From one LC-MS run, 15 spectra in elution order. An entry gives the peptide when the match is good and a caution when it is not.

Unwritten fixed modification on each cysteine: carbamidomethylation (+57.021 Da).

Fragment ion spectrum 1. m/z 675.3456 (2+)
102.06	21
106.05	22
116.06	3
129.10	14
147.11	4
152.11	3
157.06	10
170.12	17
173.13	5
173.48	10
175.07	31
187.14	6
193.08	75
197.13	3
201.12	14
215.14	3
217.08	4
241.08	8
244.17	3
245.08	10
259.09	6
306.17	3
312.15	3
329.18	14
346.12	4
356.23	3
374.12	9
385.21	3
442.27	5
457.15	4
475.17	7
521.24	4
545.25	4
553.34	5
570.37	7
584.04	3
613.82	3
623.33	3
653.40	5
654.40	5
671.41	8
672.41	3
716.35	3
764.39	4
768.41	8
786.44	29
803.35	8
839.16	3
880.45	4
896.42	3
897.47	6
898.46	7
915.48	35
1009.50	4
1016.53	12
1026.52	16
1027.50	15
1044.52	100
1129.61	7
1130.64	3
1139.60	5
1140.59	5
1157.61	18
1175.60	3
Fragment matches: {"b8": 1044.52, "y2": 193.08, "b7": 915.48, "y2-H2O": 175.07, "b6": 786.44, "y1": 106.05, "immonium E": 102.06, "b9": 1157.61, "b8-H2O": 1026.52, "b8-NH3": 1027.50, "internal IS": 201.12, "internal NK[hydroxyisobutyryl]": 329.18, "a8": 1016.53, "internal DE": 245.08, "internal DEE": 374.12, "b5": 671.41, "internal EE-H2O": 241.08, "internal TDEE": 475.17, "b4": 570.37, "a9": 1129.61, "b7-NH3": 898.46, "b7-H2O": 897.47, "internal EE": 259.09, "b9-H2O": 1139.60, "b9-NH3": 1140.59, "internal LNK[hydroxyisobutyryl]": 442.27, "b5-H2O": 653.40, "internal IS-CO": 173.13, "b4-NH3": 553.34, "internal TDE": 346.12, "internal TD": 217.08, "y3": 306.17, "b10-H2O^2+": 613.82, "b3": 356.23, "b6-NH3^2+": 385.21}
Potential peptides: {"KLNK[hydroxyisobutyryl]TDEEISS": 0.90}
Modified residues: hydroxyisobutyrylation on K4
Error: +3.3 ppm
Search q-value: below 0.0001
From protein: Syntaxin-binding protein 1 (Stxbp1, O08599)
Taxon: Mus musculus

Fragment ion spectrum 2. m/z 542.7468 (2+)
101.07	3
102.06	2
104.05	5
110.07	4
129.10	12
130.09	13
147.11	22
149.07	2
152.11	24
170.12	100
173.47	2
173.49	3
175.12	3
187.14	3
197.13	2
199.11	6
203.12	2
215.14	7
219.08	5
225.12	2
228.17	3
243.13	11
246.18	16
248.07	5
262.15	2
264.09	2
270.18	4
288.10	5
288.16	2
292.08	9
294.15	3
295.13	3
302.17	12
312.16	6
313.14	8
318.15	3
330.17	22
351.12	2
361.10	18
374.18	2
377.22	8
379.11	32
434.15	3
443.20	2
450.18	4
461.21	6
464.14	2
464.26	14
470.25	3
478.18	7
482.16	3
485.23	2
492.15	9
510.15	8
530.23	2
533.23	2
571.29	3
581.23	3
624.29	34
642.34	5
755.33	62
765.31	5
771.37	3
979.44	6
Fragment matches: {"y6": 755.33, "y5": 624.29, "internal MCS": 379.11, "b2": 330.17, "y1": 147.11, "internal MCS-H2O": 361.10, "y2": 246.18, "y4": 464.26, "y1-NH3": 130.09, "y1-H2O": 129.10, "a2": 302.17, "b2-NH3": 313.14, "internal MCSM": 510.15, "y3": 377.22, "internal CSMV": 478.18, "b3": 461.21, "b2-H2O": 312.16, "immonium M": 104.05, "internal SMV": 318.15, "y2-H2O": 228.17, "b3-H2O": 443.20, "y7^2+": 485.23}
Potential peptides: {"DK[hydroxyisobutyryl]MCSMVK": 0.90}
Modified residues: hydroxyisobutyrylation on K2
Error: +2.6 ppm
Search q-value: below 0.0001

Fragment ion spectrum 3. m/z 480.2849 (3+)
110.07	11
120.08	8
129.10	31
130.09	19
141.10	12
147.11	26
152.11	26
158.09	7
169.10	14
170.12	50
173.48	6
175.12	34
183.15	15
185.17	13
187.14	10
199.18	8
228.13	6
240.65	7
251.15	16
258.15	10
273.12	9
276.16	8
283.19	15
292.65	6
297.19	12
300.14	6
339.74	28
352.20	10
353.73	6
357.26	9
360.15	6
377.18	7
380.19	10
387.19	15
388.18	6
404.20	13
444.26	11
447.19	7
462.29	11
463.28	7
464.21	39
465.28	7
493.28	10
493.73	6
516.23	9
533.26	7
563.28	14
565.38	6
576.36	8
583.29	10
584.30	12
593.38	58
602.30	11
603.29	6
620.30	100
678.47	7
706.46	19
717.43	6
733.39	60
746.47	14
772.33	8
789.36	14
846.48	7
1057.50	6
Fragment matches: {"y6": 620.30, "y7": 733.39, "b4": 593.38, "y4": 464.21, "y1": 175.12, "b5": 706.46, "internal HL": 251.15, "y5": 563.28, "b4^2+": 297.19, "b3-H2O": 462.29, "immonium H": 110.07, "internal K[hydroxyisobutyryl]H": 352.20, "y2-NH3": 273.12, "b4-NH3": 576.36, "y8": 846.48, "y1-NH3": 158.09, "b3^2+": 240.65, "y3": 377.18, "y4-NH3": 447.19, "a5": 678.47, "internal K[hydroxyisobutyryl]HL": 465.28, "b5^2+": 353.73, "y3-NH3": 360.15, "a4": 565.38}
Potential peptides: {"KK[hydroxyisobutyryl]HLIIGVSSDR": 0.75, "K[hydroxyisobutyryl]KHLIIGVSSDR": 0.10}
From protein: ATP synthase F(1) complex subunit gamma, mitochondrial (Atp5f1c, Q91VR2)
Taxon: Mus musculus

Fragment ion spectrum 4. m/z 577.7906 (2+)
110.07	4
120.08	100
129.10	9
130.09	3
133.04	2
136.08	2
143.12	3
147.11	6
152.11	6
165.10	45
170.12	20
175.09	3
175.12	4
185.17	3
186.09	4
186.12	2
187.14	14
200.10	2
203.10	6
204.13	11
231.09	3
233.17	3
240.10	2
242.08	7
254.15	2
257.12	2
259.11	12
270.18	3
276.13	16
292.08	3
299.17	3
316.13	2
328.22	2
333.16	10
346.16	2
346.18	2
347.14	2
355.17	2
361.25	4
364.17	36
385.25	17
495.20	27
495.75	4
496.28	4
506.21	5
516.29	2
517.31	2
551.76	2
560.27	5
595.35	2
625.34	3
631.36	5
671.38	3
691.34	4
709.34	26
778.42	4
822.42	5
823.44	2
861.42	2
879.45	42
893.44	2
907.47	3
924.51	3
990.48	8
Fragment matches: {"immonium F": 120.08, "y7": 879.45, "y3": 364.17, "y5": 709.34, "internal GIK[hydroxyisobutyryl]": 385.25, "b2": 276.13, "b2-NH3": 259.11, "y2": 204.13, "b3": 333.16, "y1-H2O": 129.10, "y8-NH3": 990.48, "y1": 147.11, "y6": 822.42, "internal K[hydroxyisobutyryl]MC": 506.21, "y1-NH3": 130.09, "internal MC": 292.08, "internal QGI": 299.17, "internal K[hydroxyisobutyryl]M": 346.18, "y3-H2O": 346.16, "internal GIK[hydroxyisobutyryl]M": 516.29, "y2-H2O": 186.12, "b3-NH3": 316.13, "y5^2+": 355.17, "internal IK[hydroxyisobutyryl]": 328.22, "y3-NH3": 347.14, "immonium C(cam)": 133.04}
Potential peptides: {"FQGIK[hydroxyisobutyryl]MCGK": 0.90}
Modified residues: hydroxyisobutyrylation on K5
Error: +3.7 ppm
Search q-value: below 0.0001
From protein: Calbindin (Calb1, P12658)
Taxon: Mus musculus

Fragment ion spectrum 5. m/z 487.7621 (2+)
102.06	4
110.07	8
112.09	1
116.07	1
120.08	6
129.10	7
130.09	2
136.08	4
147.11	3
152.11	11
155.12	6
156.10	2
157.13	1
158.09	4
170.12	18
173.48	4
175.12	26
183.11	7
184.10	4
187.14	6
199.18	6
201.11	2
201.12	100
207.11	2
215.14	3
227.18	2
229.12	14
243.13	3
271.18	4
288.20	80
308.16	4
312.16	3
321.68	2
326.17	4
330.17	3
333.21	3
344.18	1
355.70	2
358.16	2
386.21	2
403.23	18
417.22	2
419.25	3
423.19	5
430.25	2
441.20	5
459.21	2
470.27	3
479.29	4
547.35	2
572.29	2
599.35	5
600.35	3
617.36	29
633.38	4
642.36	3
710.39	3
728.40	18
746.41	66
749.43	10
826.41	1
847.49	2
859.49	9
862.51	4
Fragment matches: {"a2": 201.12, "y2": 288.20, "y5": 746.41, "y4": 617.36, "y1": 175.12, "y5-H2O": 728.40, "y3": 403.23, "b2": 229.12, "y6": 859.49, "internal EK[hydroxyisobutyryl]D-H2O": 441.20, "y4-H2O": 599.35, "internal EK[hydroxyisobutyryl]-H2O": 326.17, "y1-NH3": 158.09, "y2-NH3": 271.18, "immonium E": 102.06, "internal LE-CO": 215.14, "a3": 330.17, "internal LE": 243.13, "internal EK[hydroxyisobutyryl]D": 459.21, "y3-NH3": 386.21, "b3": 358.16, "y6^2+": 430.25, "b4": 572.29, "immonium R-NH3": 112.09, "internal EK[hydroxyisobutyryl]": 344.18}
Potential peptides: {"DLEK[hydroxyisobutyryl]DIR": 0.90}
Modified residues: hydroxyisobutyrylation on K4
Error: +1.7 ppm
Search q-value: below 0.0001
From protein: Annexin A7 (Anxa7, Q07076)
Taxon: Mus musculus

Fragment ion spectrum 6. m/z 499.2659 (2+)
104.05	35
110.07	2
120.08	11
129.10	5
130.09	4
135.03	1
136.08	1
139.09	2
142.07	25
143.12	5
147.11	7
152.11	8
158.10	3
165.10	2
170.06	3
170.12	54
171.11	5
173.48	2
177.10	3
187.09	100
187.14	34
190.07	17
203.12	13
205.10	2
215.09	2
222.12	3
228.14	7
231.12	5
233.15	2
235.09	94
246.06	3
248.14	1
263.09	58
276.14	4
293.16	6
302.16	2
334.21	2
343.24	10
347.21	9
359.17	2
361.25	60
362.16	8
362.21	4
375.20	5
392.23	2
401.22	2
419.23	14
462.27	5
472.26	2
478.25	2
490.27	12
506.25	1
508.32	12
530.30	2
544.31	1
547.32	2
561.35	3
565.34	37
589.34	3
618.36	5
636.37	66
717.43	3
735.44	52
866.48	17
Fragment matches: {"a2": 235.09, "y5": 636.37, "y2": 361.25, "b2": 263.09, "y6": 735.44, "y4": 565.34, "immonium M": 104.05, "y7": 866.48, "internal GFK[hydroxyisobutyryl]": 419.23, "internal MV-CO": 203.12, "internal AGFK[hydroxyisobutyryl]": 490.27, "y3": 508.32, "immonium F": 120.08, "y2-H2O": 343.24, "internal VAG": 228.14, "y1": 147.11, "y1-H2O": 129.10, "internal VA-CO": 143.12, "internal MV": 231.12, "internal VA": 171.11, "internal VAGF": 375.20, "y1-NH3": 130.09, "internal AGF": 276.14, "internal FK[hydroxyisobutyryl]": 362.21, "internal GF-CO": 177.10, "internal GF": 205.10, "y4-H2O": 547.32, "internal MVA": 302.16, "internal MVAG": 359.17, "internal FK[hydroxyisobutyryl]-CO": 334.21}
Potential peptides: {"MMVAGFK[hydroxyisobutyryl]K": 0.90}
Modified residues: hydroxyisobutyrylation on K7
Error: +3.6 ppm
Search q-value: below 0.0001
From protein: Heterogeneous nuclear ribonucleoprotein U (Hnrnpu, Q8VEK3)
Taxon: Mus musculus

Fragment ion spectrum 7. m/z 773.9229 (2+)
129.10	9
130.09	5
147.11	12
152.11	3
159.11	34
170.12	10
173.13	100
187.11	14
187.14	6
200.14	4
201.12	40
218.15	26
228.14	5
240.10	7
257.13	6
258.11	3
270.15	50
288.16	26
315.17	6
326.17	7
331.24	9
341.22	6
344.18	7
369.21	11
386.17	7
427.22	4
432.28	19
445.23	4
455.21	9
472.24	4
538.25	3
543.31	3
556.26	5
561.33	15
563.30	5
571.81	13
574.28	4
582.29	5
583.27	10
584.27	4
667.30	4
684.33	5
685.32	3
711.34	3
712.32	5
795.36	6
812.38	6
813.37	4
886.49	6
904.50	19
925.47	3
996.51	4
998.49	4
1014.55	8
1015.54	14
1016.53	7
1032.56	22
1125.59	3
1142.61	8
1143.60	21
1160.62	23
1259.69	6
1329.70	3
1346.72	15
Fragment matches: {"a2": 173.13, "b3-H2O": 270.15, "b2": 201.12, "internal SV-CO": 159.11, "b3": 288.16, "y2": 218.15, "y9": 1160.62, "y8": 1032.56, "y9-NH3": 1143.60, "y4": 432.28, "y7": 904.50, "y11": 1346.72, "y5": 561.33, "y8-NH3": 1015.54, "internal SV": 187.11, "y9-H2O^2+": 571.81, "y1": 147.11, "b4-H2O": 369.21, "y3": 331.24, "y1-H2O": 129.10, "y9-H2O": 1142.61, "y8-H2O": 1014.55, "internal EK[hydroxyisobutyryl]-H2O": 326.17, "internal QE-H2O": 240.10, "internal EK[hydroxyisobutyryl]": 344.18, "internal QQE": 386.17, "internal QQ": 257.13, "internal SVQ": 315.17, "y10": 1259.69, "y7-H2O": 886.49, "internal VQ": 228.14, "y1-NH3": 130.09, "internal QEK[hydroxyisobutyryl]": 472.24, "y2-H2O": 200.14, "internal K[hydroxyisobutyryl]ET-H2O": 427.22, "internal K[hydroxyisobutyryl]ET": 445.23, "internal EK[hydroxyisobutyryl]ET": 574.28, "b11": 1329.70, "internal QE": 258.11, "y5-H2O": 543.31}
Potential peptides: {"SISVQQEK[hydroxyisobutyryl]ETIAK": 0.90}
Modified residues: hydroxyisobutyrylation on K8
Error: +4.0 ppm
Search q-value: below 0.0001
From protein: ATP synthase peripheral stalk subunit b, mitochondrial (Atp5pb, Q9CQQ7)
Taxon: Mus musculus

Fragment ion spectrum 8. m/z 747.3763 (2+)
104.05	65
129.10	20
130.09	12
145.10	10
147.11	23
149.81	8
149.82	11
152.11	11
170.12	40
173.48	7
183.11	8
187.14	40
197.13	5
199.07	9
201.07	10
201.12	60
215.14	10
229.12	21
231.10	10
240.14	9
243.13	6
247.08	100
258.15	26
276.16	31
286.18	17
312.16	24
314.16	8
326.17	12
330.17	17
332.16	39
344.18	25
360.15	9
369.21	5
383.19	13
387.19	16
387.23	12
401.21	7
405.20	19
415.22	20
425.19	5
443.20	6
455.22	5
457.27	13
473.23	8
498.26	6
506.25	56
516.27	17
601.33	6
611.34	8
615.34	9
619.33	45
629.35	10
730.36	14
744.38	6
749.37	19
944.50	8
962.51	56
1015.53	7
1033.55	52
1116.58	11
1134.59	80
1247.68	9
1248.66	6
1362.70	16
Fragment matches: {"b2": 247.08, "y9": 1134.59, "immonium M": 104.05, "internal DL-CO": 201.12, "y7": 962.51, "y4": 506.25, "y8": 1033.55, "y5": 619.33, "internal LT-CO": 187.14, "a3": 332.16, "y2": 276.16, "y2-H2O": 258.15, "internal K[hydroxyisobutyryl]E": 344.18, "internal DLT-H2O": 312.16, "y1": 147.11, "internal DL": 229.12, "y1-H2O": 129.10, "internal AK[hydroxyisobutyryl]E": 415.22, "y3": 405.20, "internal TAK[hydroxyisobutyryl]E": 516.27, "internal DLT": 330.17, "internal AK[hydroxyisobutyryl]": 286.18, "y3-H2O": 387.19, "y11": 1362.70, "y6-H2O": 730.36, "internal K[hydroxyisobutyryl]EL": 457.27, "y1-NH3": 130.09, "internal K[hydroxyisobutyryl]E-H2O": 326.17, "y9-H2O": 1116.58, "internal LT": 215.14, "internal TE": 231.10, "y10-H2O^2+": 615.34, "y10": 1247.68, "internal ELTE": 473.23, "y7-H2O": 944.50, "y8-H2O": 1015.53, "internal DLTA": 401.21, "b4-H2O": 443.20, "internal EL": 243.13, "internal LT-H2O": 197.13}
Potential peptides: {"MDLTAK[hydroxyisobutyryl]ELTEEK": 0.90}
Modified residues: hydroxyisobutyrylation on K6
Error: +3.3 ppm
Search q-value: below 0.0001
From protein: Malate dehydrogenase, cytoplasmic (Mdh1, P14152)
Taxon: Mus musculus

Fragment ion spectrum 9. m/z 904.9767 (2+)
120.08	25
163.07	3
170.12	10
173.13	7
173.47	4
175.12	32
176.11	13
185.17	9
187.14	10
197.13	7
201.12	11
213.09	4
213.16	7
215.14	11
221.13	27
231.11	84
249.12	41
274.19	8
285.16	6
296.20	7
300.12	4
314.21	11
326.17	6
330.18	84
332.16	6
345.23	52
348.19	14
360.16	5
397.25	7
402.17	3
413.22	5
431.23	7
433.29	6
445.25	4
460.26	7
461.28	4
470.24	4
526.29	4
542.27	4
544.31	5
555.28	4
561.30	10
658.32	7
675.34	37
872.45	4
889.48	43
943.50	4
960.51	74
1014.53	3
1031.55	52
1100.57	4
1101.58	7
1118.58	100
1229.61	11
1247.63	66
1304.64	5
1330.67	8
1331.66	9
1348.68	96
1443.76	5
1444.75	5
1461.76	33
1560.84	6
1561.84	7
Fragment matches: {"y10": 1118.58, "y12": 1348.68, "b3-H2O": 330.18, "b2-H2O": 231.11, "y8": 960.51, "y11": 1247.63, "y3": 345.23, "y9": 1031.55, "y7": 889.48, "b2": 249.12, "y6": 675.34, "y13": 1461.76, "y1": 175.12, "a2": 221.13, "immonium F": 120.08, "b3": 348.19, "internal TV": 201.12, "y11-H2O": 1229.61, "internal TVL": 314.21, "internal LT": 215.14, "internal LT-CO": 187.14, "y5": 561.30, "internal VL-CO": 185.17, "y12-H2O 13C": 1331.66, "y2": 274.19, "y12-H2O": 1330.67, "internal TVL-H2O": 296.20, "internal VL": 213.16, "internal LT-H2O": 197.13, "internal TV-CO": 173.13, "y6-NH3": 658.32, "y14 13C": 1561.84, "y14": 1560.84, "a4": 433.29, "y13-H2O 13C": 1444.75, "y13-H2O": 1443.76, "b5-H2O": 544.31, "y10-H2O": 1100.57, "b4": 461.28, "y7-NH3": 872.45}
Potential peptides: {"FTVLTESAAK[hydroxyisobutyryl]NTDAVR": 0.90}
Modified residues: hydroxyisobutyrylation on K10
Error: +4.0 ppm
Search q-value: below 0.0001
From protein: Neurofilament light polypeptide (Nefl, P08551)
Taxon: Mus musculus

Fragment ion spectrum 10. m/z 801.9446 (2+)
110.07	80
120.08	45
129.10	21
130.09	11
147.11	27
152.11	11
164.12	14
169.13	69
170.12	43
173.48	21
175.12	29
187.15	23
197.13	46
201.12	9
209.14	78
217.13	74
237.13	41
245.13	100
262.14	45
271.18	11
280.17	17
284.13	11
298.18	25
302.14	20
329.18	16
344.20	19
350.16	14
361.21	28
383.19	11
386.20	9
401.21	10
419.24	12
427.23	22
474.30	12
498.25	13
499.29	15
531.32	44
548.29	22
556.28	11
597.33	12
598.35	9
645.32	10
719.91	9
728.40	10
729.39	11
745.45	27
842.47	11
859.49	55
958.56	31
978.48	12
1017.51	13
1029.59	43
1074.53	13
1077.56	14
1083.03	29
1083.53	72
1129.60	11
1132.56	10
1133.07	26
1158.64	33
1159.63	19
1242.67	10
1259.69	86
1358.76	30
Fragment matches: {"b2": 245.13, "y11": 1259.69, "a2": 217.13, "internal PV-CO": 169.13, "y7": 859.49, "internal PV": 197.13, "immonium F": 120.08, "y2": 262.14, "y5": 531.32, "y9": 1029.59, "y10": 1158.64, "y8": 958.56, "y12": 1358.76, "y3": 361.21, "y1": 147.11, "y6": 745.45, "internal PVT": 298.18, "y1-H2O": 129.10, "internal TEA": 302.14, "b3": 344.20, "internal PVT-H2O": 280.17, "internal NK[hydroxyisobutyryl]": 329.18, "internal AVNK[hydroxyisobutyryl]": 499.29, "internal PVTEA": 498.25, "internal PVTEAV": 597.33, "y4": 474.30, "b5-H2O": 556.28, "b10": 1129.60, "y7-NH3": 842.47, "y1-NH3": 130.09, "internal TEA-H2O": 284.13, "b11": 1242.67, "y13^2+": 728.40, "internal VTEA": 401.21, "b6": 645.32, "y13-NH3^2+": 719.91, "internal NK[hydroxyisobutyryl]G": 386.20, "internal VT": 201.12}
Potential peptides: {"FPVTEAVNK[hydroxyisobutyryl]GLVDK": 0.90}
Modified residues: hydroxyisobutyrylation on K9
Error: +5.1 ppm
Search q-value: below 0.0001
From protein: Plectin (Plec, Q9QXS1)
Taxon: Mus musculus

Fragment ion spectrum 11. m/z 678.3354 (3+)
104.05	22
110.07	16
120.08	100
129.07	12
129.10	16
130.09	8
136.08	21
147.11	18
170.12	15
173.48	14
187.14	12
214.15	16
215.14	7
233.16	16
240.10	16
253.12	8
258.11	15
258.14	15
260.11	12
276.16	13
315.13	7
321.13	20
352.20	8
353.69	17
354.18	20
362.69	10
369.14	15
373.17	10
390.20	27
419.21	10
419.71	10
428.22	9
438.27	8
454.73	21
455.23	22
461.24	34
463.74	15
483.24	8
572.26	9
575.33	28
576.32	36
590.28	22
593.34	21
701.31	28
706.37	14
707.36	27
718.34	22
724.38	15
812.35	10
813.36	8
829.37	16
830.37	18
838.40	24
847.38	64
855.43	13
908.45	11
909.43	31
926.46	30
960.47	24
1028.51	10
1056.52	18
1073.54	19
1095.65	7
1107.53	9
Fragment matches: {"immonium F": 120.08, "y7": 847.38, "b4-NH3": 576.32, "y4": 461.24, "b7-NH3": 909.43, "b7": 926.46, "y6-NH3": 701.31, "b4-H2O": 575.33, "b5-NH3": 707.36, "y3": 390.20, "y8": 960.47, "b6-NH3": 838.40, "y5": 590.28, "immonium M": 104.05, "b7-NH3^2+": 455.23, "y6": 718.34, "b7-H2O^2+": 454.73, "b4": 593.34, "b5-NH3^2+": 354.18, "b8": 1073.54, "y1": 147.11, "b8-NH3": 1056.52, "b5-H2O^2+": 353.69, "y7-H2O": 829.37, "internal EQ-H2O": 240.10, "immonium H": 110.07, "a2": 214.15, "y1-H2O": 129.10, "internal EQ": 258.11, "b5": 724.38, "y2-H2O": 258.14, "b7^2+": 463.74, "b5-H2O": 706.37, "b6": 855.43, "y2": 276.16, "b7-H2O": 908.45, "b6-H2O^2+ 13C": 419.71, "b6-H2O^2+": 419.21, "y3-NH3": 373.17, "b5^2+": 362.69, "b6^2+": 428.22, "y9": 1107.53, "y5-H2O": 572.26, "y1-NH3": 130.09, "internal K[hydroxyisobutyryl]HM": 483.24, "b3-H2O": 438.27, "internal K[hydroxyisobutyryl]H": 352.20, "internal EAN": 315.13}
Potential peptides: {"QIK[hydroxyisobutyryl]HMMAFIEQEANEK": 0.90}
Modified residues: hydroxyisobutyrylation on K3
Error: +4.2 ppm
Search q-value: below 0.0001

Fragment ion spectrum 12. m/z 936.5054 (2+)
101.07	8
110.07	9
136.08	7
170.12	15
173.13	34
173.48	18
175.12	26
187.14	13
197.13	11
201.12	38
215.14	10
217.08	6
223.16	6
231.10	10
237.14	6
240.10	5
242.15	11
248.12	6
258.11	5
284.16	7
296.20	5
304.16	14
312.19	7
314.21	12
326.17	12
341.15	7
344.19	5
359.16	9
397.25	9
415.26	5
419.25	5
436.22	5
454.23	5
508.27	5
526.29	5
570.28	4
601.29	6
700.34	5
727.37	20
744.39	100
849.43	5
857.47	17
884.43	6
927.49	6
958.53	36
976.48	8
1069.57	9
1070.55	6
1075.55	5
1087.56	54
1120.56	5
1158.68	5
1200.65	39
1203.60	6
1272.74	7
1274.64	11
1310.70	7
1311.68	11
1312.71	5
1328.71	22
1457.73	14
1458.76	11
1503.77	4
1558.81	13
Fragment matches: {"y5": 744.39, "y8": 1087.56, "y9": 1200.65, "b2": 201.12, "y7": 958.53, "a2": 173.13, "y1": 175.12, "y10": 1328.71, "y5-NH3": 727.37, "y6": 857.47, "y2": 304.16, "y12": 1558.81, "internal LT-CO": 187.14, "b3": 314.21, "internal QL": 242.15, "internal LT-H2O": 197.13, "y10-NH3": 1311.68, "internal LT": 215.14, "internal TE": 231.10, "internal TEQ": 359.16, "b4-H2O": 397.25, "y8-H2O": 1069.57, "immonium Q": 101.07, "internal TEQ-H2O": 341.15, "internal PK[hydroxyisobutyryl]": 312.19, "y10-H2O": 1310.70, "prec-H2O^2+": 927.49, "y8-NH3": 1070.55, "internal EQ": 258.11, "internal EQ-H2O": 240.10, "b5-H2O": 526.29, "b4": 415.26, "b3-H2O": 296.20, "internal PK[hydroxyisobutyryl]EE": 570.28}
Potential peptides: {"SILTEQLETIPK[hydroxyisobutyryl]EER": 0.90}
Modified residues: hydroxyisobutyrylation on K12
Error: +4.0 ppm
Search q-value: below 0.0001
From protein: Microtubule-associated protein 2 (Map2, P20357)
Taxon: Mus musculus

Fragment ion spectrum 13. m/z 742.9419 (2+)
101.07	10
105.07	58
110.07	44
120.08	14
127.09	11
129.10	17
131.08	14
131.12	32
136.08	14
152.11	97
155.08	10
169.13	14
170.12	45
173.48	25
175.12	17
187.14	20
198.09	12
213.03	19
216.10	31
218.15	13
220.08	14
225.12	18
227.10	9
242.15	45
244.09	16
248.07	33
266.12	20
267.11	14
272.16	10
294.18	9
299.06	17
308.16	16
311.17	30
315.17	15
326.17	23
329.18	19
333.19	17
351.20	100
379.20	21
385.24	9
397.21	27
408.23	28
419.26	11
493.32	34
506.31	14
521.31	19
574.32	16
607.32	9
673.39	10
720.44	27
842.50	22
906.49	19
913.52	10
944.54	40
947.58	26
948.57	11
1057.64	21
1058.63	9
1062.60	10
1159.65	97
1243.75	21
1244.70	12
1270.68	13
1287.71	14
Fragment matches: {"b2": 242.15, "y8": 944.54, "b3-H2O": 311.17, "y11": 1243.75, "y9": 1057.64, "b3": 329.18, "b2-NH3": 225.12, "y1-H2O": 129.10, "y5": 574.32, "y2": 218.15, "y6": 673.39, "immonium Q": 101.07}
Potential peptides: {"LQSVLGK[hydroxyisobutyryl]VNEIAK": 0.90}
Modified residues: hydroxyisobutyrylation on K7
Error: +5.6 ppm
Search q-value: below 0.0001
From protein: Dynactin subunit 2 (Dctn2, Q99KJ8)
Taxon: Mus musculus

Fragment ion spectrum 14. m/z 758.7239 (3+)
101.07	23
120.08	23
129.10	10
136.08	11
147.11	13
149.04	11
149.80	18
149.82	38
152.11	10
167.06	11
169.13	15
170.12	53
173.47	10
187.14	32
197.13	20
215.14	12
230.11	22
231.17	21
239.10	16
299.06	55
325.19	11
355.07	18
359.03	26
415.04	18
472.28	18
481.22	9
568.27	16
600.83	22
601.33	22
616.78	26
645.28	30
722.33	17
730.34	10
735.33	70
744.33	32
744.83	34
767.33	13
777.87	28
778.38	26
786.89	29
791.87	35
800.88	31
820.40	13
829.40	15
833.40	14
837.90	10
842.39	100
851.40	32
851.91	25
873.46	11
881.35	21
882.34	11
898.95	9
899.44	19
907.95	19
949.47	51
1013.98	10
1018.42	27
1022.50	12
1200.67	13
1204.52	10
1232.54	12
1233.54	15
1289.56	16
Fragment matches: {"b14-H2O^2+": 842.39, "b12-H2O^2+": 735.33, "b16-H2O^2+": 949.47, "b13-H2O^2+": 791.87, "b12^2+ 13C": 744.83, "b12^2+": 744.33, "internal TI-CO": 187.14, "b14^2+": 851.40, "b13^2+": 800.88, "b10^2+": 645.28, "b8": 1018.42, "b9^2+": 616.78, "immonium Q": 101.07, "immonium F": 120.08, "internal TQ": 230.11, "b7": 881.35, "y2": 231.17, "internal TI-H2O": 197.13, "b15^2+": 907.95, "b15-NH3^2+": 899.44, "b10": 1289.56, "b9 13C": 1233.54, "internal TI": 215.14, "b9": 1232.54, "b17^2+": 1022.50, "b17-NH3^2+": 1013.98, "b15-H2O^2+": 898.95}
Potential peptides: {"TMDRFDDHK[hydroxyisobutyryl]GPTITLTQIV": 0.90}
Modified residues: hydroxyisobutyrylation on K9
Error: +6.0 ppm
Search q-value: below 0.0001
From protein: V-type proton ATPase subunit S1 (Atp6ap1, Q9R1Q9)
Taxon: Mus musculus

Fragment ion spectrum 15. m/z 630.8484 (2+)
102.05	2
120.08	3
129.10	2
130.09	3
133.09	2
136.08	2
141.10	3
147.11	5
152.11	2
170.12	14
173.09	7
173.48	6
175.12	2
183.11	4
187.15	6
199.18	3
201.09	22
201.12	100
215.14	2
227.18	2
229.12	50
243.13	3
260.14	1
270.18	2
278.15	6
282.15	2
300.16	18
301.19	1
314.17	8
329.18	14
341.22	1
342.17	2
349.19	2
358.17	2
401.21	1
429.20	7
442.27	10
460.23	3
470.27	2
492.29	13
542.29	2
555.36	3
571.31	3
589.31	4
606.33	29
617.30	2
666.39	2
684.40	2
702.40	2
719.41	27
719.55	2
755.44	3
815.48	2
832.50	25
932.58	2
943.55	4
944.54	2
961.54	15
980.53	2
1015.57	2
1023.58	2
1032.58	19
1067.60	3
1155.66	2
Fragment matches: {"a2": 201.12, "b2": 229.12, "y4": 606.33, "y5": 719.41, "y6": 832.50, "internal AE": 201.09, "y8": 1032.58, "b3": 300.16, "y7": 961.54, "internal NK[hydroxyisobutyryl]": 329.18, "y3": 492.29, "internal INK[hydroxyisobutyryl]": 442.27, "internal LAE": 314.17, "b4": 429.20, "internal AE-CO": 173.09, "y2": 278.15, "y1": 147.11, "y4-NH3": 589.31, "internal LI-CO": 199.18, "internal NK[hydroxyisobutyryl]M": 460.23, "internal EL": 243.13, "y1-NH3": 130.09, "y1-H2O": 129.10, "internal LI": 227.18, "b5": 542.29, "internal EL-CO": 215.14, "immonium E": 102.05, "b3-H2O": 282.15, "y6-NH3": 815.48, "internal LIN": 341.22, "y2-H2O": 260.14}
Potential peptides: {"DLAELINK[hydroxyisobutyryl]MK": 0.90}
Modified residues: hydroxyisobutyrylation on K8
Error: +2.2 ppm
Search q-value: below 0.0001
From protein: Protein-tyrosine kinase 2-beta (Ptk2b, Q9QVP9)
Taxon: Mus musculus

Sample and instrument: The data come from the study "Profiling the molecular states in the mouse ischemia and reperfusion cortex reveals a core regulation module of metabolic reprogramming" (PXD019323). The sample originates from Mus musculus. The digestion used trypsin. For these measurements the instrument was Q Exactive Plus and fragmentation was done by HCD.